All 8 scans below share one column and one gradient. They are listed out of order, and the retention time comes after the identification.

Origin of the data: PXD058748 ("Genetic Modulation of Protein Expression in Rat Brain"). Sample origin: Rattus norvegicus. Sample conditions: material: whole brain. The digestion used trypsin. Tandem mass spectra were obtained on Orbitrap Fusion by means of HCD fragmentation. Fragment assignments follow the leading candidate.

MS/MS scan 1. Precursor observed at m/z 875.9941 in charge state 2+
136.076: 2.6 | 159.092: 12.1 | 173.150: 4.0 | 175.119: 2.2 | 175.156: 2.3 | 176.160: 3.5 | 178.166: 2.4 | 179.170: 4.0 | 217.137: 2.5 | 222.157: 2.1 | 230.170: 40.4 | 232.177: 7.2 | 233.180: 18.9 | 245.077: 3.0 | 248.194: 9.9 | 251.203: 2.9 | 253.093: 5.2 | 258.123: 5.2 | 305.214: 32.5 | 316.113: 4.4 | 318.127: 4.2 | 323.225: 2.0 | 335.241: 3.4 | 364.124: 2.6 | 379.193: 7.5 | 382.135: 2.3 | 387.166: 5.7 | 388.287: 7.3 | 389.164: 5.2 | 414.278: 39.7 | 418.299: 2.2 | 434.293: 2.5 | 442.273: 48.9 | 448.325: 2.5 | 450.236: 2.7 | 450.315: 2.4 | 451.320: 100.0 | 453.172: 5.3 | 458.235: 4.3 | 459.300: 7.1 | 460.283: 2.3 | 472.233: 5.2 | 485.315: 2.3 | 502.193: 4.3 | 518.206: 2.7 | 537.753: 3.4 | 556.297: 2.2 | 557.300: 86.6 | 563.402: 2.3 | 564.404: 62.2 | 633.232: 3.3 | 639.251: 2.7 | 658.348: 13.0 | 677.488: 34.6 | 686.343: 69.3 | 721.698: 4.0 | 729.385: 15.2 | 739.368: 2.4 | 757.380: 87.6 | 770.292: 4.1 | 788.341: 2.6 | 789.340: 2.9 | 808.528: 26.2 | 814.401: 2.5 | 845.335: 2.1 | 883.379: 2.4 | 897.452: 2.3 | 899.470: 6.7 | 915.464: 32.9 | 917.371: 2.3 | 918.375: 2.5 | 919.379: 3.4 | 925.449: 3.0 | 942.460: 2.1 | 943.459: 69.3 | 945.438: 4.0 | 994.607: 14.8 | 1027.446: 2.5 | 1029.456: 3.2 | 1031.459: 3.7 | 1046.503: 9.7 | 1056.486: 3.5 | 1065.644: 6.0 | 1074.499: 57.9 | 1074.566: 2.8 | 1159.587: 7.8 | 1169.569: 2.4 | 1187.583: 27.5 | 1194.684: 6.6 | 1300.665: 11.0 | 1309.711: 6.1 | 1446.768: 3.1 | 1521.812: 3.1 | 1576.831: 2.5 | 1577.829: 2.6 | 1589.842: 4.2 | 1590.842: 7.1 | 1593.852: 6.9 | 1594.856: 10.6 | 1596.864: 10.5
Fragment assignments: 451.320 -> y1 +K(+304.21); 564.404 -> y2 +L; 677.488 -> y3 +I; 808.528 -> y4 +M; 994.607 -> y5 +W; 1065.644 -> y6 +A; 1194.684 -> y7 +E; 1309.711 -> y8 +D; 442.273 -> b1 +(+304.21)-H; 557.300 -> b2 +D; 686.343 -> b3 +E; 757.380 -> b4 +A; 379.193 -> b4^2; 943.459 -> b5 +W; 472.233 -> b5^2; 1074.499 -> b6 +M; 537.753 -> b6^2; 1187.583 -> b7 +I; 1300.665 -> b8 +L; 434.293 -> y1-17; 739.368 -> b4-18; 925.449 -> b5-18; 1056.486 -> b6-18; 1169.569 -> b7-18; 414.278 -> a1; 658.348 -> a3; 729.385 -> a4; 915.464 -> a5; 1046.503 -> a6; 1159.587 -> a7; 245.077 -> internal-DE; 258.123 -> internal-AW; 316.113 -> internal-DEA; 318.127 -> internal-WM; 387.166 -> internal-EAW; 389.164 -> internal-AWM; 502.193 -> internal-DEAW; 518.206 -> internal-EAWM; 159.092 -> Imm-W; 305.214 -> cleaved tag
Peptide matches:
1. (+304.21)-HDEAWMILK(+304.21) [0.99]
Retention time: 58.6 min

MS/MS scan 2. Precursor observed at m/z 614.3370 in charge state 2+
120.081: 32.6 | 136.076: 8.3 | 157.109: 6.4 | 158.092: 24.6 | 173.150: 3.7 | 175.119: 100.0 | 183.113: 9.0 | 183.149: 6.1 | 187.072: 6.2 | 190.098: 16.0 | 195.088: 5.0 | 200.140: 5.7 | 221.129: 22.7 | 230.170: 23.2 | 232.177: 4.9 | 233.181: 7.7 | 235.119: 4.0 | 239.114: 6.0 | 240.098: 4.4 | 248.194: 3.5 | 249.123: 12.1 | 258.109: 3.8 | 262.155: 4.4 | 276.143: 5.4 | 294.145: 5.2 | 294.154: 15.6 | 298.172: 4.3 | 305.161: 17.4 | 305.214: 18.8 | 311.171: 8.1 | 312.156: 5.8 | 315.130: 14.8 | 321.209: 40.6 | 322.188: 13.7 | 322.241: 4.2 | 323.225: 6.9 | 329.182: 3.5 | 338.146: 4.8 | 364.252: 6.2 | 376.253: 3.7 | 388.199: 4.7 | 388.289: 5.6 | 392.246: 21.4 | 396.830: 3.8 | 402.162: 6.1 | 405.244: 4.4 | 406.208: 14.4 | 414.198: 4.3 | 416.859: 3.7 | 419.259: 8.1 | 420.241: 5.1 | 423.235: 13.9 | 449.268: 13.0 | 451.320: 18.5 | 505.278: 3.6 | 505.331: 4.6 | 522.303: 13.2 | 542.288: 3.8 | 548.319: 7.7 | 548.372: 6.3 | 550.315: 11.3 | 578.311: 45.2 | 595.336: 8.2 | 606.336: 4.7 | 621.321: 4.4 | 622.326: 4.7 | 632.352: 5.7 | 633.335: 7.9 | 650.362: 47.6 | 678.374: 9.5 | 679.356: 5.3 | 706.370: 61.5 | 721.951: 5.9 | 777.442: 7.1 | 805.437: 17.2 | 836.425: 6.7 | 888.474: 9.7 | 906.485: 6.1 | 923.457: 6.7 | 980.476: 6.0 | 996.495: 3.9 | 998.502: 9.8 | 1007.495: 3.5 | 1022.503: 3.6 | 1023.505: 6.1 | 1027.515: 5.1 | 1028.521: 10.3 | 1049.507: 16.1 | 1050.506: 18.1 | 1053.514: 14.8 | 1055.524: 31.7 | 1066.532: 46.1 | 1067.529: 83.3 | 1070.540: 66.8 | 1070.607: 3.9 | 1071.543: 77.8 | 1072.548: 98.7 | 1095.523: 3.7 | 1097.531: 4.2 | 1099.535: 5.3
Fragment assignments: 175.119 -> y1 +R; 322.188 -> y2 +F; 423.235 -> y3 +T; 522.303 -> y4 +V; 650.362 -> y5 +Q; 836.425 -> y7 +GE; 392.246 -> b1 +(+304.21)-S; 449.268 -> b2 +G; 578.311 -> b3 +E; 706.370 -> b4 +Q; 805.437 -> b5 +V; 906.485 -> b6 +T; 157.109 -> y1-18; 158.092 -> y1-17; 305.161 -> y2-17; 406.208 -> y3-17; 505.278 -> y4-17; 632.352 -> y5-18; 633.335 -> y5-17; 888.474 -> b6-18; 364.252 -> a1; 550.315 -> a3; 678.374 -> a4; 777.442 -> a5; 311.171 -> internal-QVT-18; 315.130 -> internal-GEQ; 329.182 -> internal-QVT; 414.198 -> internal-GEQV; 120.081 -> Imm-F; 305.214 -> cleaved tag
Peptide matches:
1. (+304.21)-SGEQVTFR [0.99]
Retention time: 18.5 min

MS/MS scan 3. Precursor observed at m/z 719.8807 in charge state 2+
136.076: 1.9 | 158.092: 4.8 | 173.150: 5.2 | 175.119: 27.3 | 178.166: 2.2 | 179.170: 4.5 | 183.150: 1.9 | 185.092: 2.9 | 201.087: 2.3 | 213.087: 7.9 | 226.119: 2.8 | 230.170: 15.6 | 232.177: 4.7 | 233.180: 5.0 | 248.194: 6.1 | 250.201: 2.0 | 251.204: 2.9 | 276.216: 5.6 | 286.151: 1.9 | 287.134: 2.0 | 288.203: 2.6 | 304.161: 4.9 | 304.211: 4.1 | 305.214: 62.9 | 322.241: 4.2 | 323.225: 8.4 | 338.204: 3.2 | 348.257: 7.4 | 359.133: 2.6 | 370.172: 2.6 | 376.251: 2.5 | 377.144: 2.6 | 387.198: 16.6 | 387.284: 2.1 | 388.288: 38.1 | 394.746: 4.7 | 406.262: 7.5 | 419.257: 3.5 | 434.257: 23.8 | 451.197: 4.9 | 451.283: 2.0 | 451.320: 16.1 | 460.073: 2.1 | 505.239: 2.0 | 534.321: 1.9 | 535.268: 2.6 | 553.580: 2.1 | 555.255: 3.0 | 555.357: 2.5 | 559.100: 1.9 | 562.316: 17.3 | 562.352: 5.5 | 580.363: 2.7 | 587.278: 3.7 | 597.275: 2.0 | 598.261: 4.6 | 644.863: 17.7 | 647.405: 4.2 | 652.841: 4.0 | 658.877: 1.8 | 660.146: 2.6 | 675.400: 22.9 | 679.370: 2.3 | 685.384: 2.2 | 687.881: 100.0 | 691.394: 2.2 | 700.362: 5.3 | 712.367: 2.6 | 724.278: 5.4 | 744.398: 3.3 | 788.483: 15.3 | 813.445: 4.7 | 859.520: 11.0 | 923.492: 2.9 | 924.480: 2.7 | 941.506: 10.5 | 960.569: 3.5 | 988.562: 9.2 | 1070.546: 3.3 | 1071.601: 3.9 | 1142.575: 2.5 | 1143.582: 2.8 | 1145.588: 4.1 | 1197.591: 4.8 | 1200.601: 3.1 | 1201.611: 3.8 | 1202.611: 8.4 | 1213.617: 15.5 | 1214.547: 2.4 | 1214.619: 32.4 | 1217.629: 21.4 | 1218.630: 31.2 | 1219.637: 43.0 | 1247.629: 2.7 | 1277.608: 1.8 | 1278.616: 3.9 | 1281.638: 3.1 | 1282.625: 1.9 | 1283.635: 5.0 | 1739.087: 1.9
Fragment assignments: 175.119 -> y1 +R; 304.161 -> y2 +E; 451.197 -> y3 +M(+15.99); 434.257 -> b1 +(+304.21)-E; 562.316 -> b2 +Q; 675.400 -> b3 +L; 788.483 -> b4 +L; 859.520 -> b5 +A; 988.562 -> b6 +E; 158.092 -> y1-17; 286.151 -> y2-18; 287.134 -> y2-17; 387.198 -> y3-64; 587.278 -> y5-64; 700.362 -> y6-64; 813.445 -> y7-64; 941.506 -> y8-64; 1071.601 -> b7-64; 406.262 -> a1; 534.321 -> a2; 647.405 -> a3; 960.569 -> a6; 687.881 -> parent-64^2; 305.214 -> cleaved tag
Peptide matches:
1. (+304.21)-EQLLAEM(+15.99)ER [0.99]
Retention time: 29.4 min

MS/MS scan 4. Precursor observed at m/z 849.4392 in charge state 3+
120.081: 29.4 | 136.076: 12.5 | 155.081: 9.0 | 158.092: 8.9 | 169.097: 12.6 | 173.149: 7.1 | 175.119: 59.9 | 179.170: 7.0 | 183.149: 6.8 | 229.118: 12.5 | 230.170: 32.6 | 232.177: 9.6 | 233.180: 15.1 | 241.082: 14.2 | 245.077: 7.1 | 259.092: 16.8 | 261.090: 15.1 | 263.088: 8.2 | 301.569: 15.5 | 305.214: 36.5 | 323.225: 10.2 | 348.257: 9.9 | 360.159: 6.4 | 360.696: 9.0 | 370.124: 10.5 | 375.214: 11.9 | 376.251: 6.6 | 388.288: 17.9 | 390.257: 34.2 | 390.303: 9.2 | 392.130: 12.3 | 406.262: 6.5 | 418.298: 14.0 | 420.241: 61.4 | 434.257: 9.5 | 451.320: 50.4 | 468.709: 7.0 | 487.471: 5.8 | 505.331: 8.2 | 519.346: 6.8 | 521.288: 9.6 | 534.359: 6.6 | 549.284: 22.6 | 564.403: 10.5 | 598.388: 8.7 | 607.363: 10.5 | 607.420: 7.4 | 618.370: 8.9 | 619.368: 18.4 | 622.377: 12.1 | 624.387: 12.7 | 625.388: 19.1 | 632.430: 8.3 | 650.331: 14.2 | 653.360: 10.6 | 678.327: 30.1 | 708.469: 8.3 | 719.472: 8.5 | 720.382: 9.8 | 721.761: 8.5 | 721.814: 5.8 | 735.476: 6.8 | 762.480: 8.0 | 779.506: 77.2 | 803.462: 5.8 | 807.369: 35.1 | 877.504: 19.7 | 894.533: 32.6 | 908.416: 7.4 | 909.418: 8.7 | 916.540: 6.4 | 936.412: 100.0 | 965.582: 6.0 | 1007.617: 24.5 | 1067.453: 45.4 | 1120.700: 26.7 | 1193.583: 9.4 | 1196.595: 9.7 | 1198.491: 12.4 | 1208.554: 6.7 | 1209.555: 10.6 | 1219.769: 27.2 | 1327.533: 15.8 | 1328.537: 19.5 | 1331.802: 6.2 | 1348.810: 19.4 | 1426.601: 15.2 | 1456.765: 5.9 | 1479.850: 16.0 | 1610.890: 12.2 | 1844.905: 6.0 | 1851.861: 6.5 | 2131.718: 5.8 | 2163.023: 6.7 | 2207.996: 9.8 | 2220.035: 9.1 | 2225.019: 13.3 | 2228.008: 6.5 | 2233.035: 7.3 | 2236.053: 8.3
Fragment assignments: 175.119 -> y1 +R; 607.420 -> y2 +K(+304.21); 708.469 -> y3 +T; 779.506 -> y4 +A; 390.257 -> y4^2; 894.533 -> y5 +D; 1007.617 -> y6 +L; 1120.700 -> y7 +L; 1219.769 -> y8 +V; 1348.810 -> y9 +E; 1479.850 -> y10 +M; 1610.890 -> y11 +M; 420.241 -> b1 +(+304.21)-D; 549.284 -> b2 +E; 678.327 -> b3 +E; 807.369 -> b4 +E; 936.412 -> b5 +E; 1067.453 -> b6 +M; 1198.491 -> b7 +M; 1327.533 -> b8 +E; 1426.601 -> b9 +V; 158.092 -> y1-17; 762.480 -> y4-17; 877.504 -> y5-17; 521.288 -> a2; 650.331 -> a3; 908.416 -> a5; 229.118 -> internal-EV; 241.082 -> internal-EE-18; 259.092 -> internal-EE; 261.090 -> internal-EM; 263.088 -> internal-MM; 360.159 -> internal-MEV; 392.130 -> internal-EMM; 534.359 -> internal-TK(+304.21); 305.214 -> cleaved tag; 1328.537 -> b8 13C
Peptide matches:
1. (+304.21)-DEEEEMMEVLLDATK(+304.21)R [0.99]
Retention time: 84.0 min

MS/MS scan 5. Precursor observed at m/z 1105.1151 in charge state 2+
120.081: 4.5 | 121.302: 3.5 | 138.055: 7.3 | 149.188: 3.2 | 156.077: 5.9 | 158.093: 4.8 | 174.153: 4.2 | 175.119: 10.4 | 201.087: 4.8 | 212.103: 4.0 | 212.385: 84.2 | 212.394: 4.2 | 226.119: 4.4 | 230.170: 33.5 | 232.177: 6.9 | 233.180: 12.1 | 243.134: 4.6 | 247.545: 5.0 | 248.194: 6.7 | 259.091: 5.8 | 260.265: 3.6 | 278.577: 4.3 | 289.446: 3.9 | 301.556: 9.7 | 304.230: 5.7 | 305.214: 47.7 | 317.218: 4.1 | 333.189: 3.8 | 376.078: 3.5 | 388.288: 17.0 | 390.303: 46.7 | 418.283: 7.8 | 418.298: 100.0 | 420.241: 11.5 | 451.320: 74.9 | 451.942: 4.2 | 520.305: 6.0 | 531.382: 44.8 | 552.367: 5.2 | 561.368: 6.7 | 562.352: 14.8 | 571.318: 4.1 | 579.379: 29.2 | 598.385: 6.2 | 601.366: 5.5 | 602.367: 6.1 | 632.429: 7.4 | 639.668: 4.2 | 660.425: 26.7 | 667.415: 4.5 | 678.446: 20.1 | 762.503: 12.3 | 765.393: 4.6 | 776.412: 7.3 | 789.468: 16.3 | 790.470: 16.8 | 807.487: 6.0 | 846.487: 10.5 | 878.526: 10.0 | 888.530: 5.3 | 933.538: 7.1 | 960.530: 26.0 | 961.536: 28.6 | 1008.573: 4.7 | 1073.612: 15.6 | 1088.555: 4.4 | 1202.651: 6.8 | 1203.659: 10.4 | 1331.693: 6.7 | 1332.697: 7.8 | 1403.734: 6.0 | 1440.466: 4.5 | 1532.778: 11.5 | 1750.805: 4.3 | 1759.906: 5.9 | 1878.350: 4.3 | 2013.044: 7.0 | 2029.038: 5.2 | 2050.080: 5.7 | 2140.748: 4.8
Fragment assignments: 451.320 -> y1 +K(+304.21); 579.379 -> y2 +Q; 678.446 -> y3 +V; 807.487 -> y4 +E; 878.526 -> y5 +A; 418.298 -> b1 +(+304.21)-L; 531.382 -> b2 +L; 660.425 -> b3 +E; 789.468 -> b4 +E; 846.487 -> b5 +G; 960.530 -> b6 +N; 1073.612 -> b7 +I; 1202.651 -> b8 +E; 1331.693 -> b9 +E; 561.368 -> y2-18; 562.352 -> y2-17; 1403.734 -> y10-17; 1532.778 -> y11-17; 390.303 -> a1; 632.429 -> a3; 201.087 -> internal-EA; 243.134 -> internal-LE; 259.091 -> internal-EE; 305.214 -> cleaved tag; 961.536 -> b6 13C; 1332.697 -> b9 13C
Peptide matches:
1. (+304.21)-LLEEGNIEEAEVQK(+304.21) [0.99]
Retention time: 60.3 min

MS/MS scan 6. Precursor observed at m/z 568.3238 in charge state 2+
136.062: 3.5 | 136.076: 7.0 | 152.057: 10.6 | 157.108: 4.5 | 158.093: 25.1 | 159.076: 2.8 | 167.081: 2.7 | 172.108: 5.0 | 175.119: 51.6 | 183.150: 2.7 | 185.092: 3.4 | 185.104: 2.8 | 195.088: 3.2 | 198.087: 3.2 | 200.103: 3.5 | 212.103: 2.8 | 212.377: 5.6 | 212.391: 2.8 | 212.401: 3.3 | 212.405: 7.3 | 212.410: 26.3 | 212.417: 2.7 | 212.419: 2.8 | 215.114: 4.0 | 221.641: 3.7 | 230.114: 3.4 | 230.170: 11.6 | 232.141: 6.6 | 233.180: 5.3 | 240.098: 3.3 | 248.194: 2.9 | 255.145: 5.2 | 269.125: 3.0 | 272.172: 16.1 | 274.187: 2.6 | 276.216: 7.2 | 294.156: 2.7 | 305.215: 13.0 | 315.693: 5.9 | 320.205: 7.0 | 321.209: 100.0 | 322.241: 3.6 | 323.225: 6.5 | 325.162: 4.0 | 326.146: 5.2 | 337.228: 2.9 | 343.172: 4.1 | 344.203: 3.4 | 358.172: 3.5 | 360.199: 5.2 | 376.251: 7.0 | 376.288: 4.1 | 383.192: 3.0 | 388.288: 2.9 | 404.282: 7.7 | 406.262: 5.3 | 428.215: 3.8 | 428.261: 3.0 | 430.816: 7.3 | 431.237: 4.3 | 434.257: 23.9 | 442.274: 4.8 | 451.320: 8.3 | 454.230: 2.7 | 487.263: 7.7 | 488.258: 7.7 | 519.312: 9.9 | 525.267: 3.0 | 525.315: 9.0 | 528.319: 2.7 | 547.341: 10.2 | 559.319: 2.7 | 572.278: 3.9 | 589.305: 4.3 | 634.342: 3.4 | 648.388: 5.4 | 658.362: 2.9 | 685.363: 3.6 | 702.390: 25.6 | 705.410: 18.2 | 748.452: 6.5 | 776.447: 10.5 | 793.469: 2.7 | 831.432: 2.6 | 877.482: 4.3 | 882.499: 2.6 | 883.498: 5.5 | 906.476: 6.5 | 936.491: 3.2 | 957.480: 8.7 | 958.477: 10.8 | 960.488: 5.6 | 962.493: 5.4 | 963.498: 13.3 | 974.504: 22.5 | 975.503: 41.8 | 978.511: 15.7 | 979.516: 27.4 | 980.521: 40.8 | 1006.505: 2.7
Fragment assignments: 175.119 -> y1 +R; 232.141 -> y2 +G; 360.199 -> y3 +Q; 431.237 -> y4 +A; 488.258 -> y5 +G; 589.305 -> y6 +T; 702.390 -> y7 +L; 434.257 -> b1 +(+304.21)-E; 547.341 -> b2 +L; 648.388 -> b3 +T; 705.410 -> b4 +G; 776.447 -> b5 +A; 157.108 -> y1-18; 158.093 -> y1-17; 215.114 -> y2-17; 343.172 -> y3-17; 572.278 -> y6-17; 685.363 -> y7-17; 406.262 -> a1; 748.452 -> a5; 559.319 -> parent-18^2; 212.103 -> internal-TGA-18; 230.114 -> internal-TGA; 358.172 -> internal-TGAQ; 305.215 -> cleaved tag
Peptide matches:
1. (+304.21)-ELTGAQGR [0.99]
Retention time: 11.7 min

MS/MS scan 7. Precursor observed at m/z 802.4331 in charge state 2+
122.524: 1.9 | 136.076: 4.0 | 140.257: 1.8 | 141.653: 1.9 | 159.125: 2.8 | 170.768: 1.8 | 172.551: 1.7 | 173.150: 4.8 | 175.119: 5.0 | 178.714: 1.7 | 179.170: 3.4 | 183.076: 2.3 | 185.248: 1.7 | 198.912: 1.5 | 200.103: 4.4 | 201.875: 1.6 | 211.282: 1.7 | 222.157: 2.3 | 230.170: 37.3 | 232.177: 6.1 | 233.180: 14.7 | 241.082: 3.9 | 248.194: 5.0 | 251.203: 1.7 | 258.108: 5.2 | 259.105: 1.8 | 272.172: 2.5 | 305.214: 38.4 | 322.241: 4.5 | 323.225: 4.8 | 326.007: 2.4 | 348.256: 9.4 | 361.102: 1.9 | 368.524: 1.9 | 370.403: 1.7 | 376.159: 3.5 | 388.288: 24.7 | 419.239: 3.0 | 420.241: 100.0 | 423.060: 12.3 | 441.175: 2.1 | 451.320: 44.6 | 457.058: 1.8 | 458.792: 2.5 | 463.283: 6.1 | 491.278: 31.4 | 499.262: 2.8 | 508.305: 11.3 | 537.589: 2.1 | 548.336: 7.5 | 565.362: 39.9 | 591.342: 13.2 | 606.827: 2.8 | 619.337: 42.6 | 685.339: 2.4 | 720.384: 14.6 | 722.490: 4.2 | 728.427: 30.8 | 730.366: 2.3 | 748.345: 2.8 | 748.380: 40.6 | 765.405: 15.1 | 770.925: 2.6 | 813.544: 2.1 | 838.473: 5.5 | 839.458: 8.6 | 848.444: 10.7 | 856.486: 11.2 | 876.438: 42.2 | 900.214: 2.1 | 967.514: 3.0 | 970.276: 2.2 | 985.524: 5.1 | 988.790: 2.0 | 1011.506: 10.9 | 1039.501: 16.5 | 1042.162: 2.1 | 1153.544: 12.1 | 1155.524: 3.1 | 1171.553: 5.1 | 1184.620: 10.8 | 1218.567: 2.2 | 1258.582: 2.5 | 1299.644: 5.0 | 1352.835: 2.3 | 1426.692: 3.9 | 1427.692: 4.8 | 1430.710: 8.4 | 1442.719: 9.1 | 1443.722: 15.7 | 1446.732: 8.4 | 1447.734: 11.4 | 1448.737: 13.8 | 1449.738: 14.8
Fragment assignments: 451.320 -> y1 +K(+304.21); 565.362 -> y2 +N; 728.427 -> y3 +Y; 856.486 -> y4 +Q; 985.524 -> y5 +E; 1184.620 -> y7 +AQ; 420.241 -> b1 +(+304.21)-D; 491.278 -> b2 +A; 619.337 -> b3 +Q; 748.380 -> b4 +E; 876.438 -> b5 +Q; 1039.501 -> b6 +Y; 1153.544 -> b7 +N; 548.336 -> y2-17; 838.473 -> y4-18; 839.458 -> y4-17; 967.514 -> y5-18; 730.366 -> b4-18; 463.283 -> a2; 591.342 -> a3; 720.384 -> a4; 848.444 -> a5; 1011.506 -> a6; 200.103 -> internal-AQ; 258.108 -> internal-QE; 136.076 -> Imm-Y; 305.214 -> cleaved tag
Peptide matches:
1. (+304.21)-DAQEQYNK(+304.21) [0.99]
Retention time: 13.7 min

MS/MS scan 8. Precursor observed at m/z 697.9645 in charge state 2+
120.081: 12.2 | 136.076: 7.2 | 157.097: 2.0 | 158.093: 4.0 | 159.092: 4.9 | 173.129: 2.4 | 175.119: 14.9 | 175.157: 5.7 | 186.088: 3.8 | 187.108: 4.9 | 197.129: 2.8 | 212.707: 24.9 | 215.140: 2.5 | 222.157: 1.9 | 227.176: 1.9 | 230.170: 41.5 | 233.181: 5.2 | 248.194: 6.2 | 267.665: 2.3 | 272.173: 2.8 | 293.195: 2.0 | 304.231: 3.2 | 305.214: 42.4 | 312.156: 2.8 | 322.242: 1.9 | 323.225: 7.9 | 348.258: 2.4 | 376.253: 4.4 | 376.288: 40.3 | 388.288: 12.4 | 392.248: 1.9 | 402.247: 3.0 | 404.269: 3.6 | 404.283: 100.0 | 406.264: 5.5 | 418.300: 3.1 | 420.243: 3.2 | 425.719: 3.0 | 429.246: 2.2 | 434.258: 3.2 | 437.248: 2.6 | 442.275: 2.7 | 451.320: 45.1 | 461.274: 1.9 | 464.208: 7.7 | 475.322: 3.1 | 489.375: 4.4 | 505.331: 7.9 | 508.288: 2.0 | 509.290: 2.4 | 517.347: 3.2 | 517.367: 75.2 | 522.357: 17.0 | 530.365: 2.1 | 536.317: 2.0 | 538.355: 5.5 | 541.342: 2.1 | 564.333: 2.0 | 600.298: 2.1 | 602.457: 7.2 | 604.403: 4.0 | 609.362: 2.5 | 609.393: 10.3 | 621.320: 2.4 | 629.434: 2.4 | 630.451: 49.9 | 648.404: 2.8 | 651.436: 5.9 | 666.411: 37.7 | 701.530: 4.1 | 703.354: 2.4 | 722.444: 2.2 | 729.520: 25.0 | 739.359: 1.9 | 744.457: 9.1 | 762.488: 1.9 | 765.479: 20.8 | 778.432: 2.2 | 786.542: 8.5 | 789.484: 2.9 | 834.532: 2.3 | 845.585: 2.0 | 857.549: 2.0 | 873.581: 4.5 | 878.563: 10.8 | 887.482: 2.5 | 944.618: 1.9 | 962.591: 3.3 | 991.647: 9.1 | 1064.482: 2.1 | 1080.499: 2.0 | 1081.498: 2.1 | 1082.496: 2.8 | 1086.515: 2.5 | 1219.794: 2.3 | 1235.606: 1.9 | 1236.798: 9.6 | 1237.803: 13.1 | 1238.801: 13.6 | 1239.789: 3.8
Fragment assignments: 451.320 -> y1 +K(+304.21); 522.357 -> y2 +A; 609.393 -> y3 +S; 666.411 -> y4 +G; 765.479 -> y5 +V; 878.563 -> y6 +L; 991.647 -> y7 +L; 404.283 -> b1 +(+304.21)-V; 517.367 -> b2 +L; 630.451 -> b3 +L; 729.520 -> b4 +V; 786.542 -> b5 +G; 873.581 -> b6 +S; 944.618 -> b7 +A; 505.331 -> y2-17; 648.404 -> y4-18; 376.288 -> a1; 489.375 -> a2; 602.457 -> a3; 157.097 -> internal-VG; 227.176 -> internal-LL; 305.214 -> cleaved tag
Peptide matches:
1. (+304.21)-VLLVGSAK(+304.21) [0.99]
Retention time: 55.0 min